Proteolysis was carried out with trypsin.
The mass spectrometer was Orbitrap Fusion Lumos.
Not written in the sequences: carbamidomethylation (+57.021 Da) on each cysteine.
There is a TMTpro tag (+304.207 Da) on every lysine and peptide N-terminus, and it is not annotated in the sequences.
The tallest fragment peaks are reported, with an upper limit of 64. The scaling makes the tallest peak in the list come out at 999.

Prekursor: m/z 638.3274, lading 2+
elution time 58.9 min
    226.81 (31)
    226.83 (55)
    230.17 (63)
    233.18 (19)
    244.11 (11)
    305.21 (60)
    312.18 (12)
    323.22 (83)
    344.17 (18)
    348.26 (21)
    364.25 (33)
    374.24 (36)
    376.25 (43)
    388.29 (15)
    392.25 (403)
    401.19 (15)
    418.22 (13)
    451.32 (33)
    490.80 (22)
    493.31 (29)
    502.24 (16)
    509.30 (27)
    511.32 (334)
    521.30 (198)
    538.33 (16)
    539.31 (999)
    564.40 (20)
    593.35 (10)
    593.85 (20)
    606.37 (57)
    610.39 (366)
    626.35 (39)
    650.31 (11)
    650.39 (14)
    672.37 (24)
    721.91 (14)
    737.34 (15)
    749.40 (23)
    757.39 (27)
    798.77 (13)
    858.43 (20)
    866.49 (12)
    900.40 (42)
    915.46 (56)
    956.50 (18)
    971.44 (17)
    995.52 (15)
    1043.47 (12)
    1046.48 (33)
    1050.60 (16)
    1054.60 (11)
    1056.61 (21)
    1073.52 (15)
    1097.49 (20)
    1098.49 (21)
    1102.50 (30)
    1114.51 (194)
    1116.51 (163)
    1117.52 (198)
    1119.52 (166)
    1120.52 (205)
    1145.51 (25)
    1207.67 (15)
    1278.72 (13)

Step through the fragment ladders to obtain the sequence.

The precursor appears at m/z 638.3274 with charge 2+; its neutral mass is 1274.640 Da.

y series, read from the C-terminus, starting from water plus a proton (19.018):
y ion 418.22: +399.20 = a gap (residues unknown)
y ion 650.31: +232.09 = a mass that would fit M + T
y ion 737.34: +87.03 = S
y ion 900.40: +163.06 = Y
Last y -> MH+ (whole peptide): 375.25 = A with the terminal +304.21

b series read N-terminus first; origin at a proton (1.007):
b1 376.25: +375.24 = A with the terminal +304.21
b2 539.31: +163.06 = Y
b3 626.35: +87.04 = S
b4 757.39: +131.04 = M
b5 858.43: +101.04 = T
b6 915.46: +57.03 = G
Subtract the last b ion from the whole peptide (MH+, less water): 342.18 = a mass that would fit R + W

Partial sequence: AYSMTG[342.18].

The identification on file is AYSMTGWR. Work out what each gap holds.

342.18 = WR (calculated 342.180)
Calculated mass 1274.640 Da; observed 1274.640 Da.

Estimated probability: 99%
Fragment annotation:
* 244.11 = int GW
* 305.21 = intact tag
* 344.17 = y2-NH3+
* 348.26 = a1+
* 376.25 = b1+
* 401.19 = y3-NH3+
* 418.22 = y3+
* 502.24 = y4-NH3+
* 511.32 = a2+
* 521.30 = b2-H2O+
* 539.31 = b2+
* 626.35 = b3+
* 650.31 = y5+
* 737.34 = y6+
* 757.39 = b4+
* 858.43 = b5+
* 900.40 = y7+
* 915.46 = b6+